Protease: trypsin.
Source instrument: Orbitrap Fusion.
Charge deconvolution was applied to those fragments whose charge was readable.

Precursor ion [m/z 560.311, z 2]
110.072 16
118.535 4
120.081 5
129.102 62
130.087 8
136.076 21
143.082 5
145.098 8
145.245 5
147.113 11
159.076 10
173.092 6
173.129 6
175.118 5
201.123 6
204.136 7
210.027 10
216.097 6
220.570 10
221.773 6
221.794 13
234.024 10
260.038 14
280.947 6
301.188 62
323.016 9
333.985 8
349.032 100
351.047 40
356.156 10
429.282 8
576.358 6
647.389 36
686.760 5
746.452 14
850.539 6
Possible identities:
1) ASNTVAFKPGK (prob. 0.99)
Modified residues: none | Formula: C50H82N14O15 | Theoretical neutral mass: 1118.6084 Da | Order taken from the database: A1-S2, N3-T4
Annotation:
ion	m/z
y1 +K	147.11
y2 +G	204.14
y3 +P	301.19
y4 +K	429.28
y5 +F	576.36
y6 +A	647.39
y7 +V	746.45
b2 +AS	159.08
y1-H2O	129.10
y1-NH3	130.09
b4-H2O	356.16
imm(F)	120.08